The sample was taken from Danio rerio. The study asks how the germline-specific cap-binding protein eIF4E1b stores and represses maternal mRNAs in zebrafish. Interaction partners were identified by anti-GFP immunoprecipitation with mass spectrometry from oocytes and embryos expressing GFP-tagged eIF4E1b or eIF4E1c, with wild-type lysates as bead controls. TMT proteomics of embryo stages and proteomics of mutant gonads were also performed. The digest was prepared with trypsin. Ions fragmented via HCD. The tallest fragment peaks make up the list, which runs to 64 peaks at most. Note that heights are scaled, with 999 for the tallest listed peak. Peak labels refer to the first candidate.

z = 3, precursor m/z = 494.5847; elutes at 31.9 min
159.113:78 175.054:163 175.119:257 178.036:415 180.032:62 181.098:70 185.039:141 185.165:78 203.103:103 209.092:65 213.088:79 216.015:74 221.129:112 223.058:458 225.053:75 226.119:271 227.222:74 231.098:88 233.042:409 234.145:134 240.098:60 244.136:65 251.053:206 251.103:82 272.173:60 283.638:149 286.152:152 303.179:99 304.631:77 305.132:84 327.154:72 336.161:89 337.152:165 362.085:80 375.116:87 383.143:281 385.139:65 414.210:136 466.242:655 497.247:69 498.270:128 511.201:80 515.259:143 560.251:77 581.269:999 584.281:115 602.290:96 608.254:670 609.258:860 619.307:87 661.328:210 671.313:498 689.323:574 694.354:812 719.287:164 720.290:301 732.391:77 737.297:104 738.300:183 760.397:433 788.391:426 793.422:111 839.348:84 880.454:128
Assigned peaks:
175.12,y1
303.18,y2
466.24,y3
581.27,y4
694.35,y5
793.42,y6
880.45,y7
286.15,b2
414.21,b3
515.26,b4
602.29,b5
689.32,b6
788.39,b7
497.25,b4-H2O
584.28,b5-H2O
671.31,b6-H2O
336.16,b6-H2O²⁺
661.33,a6
760.40,a7
Possible identities:
#1 REQTSSVIDYQR - 99%
Modifications: none; Error: +3.5 ppm; Neutral mass: 1480.732 Da; Order not fixed by the main ion series: R1-E2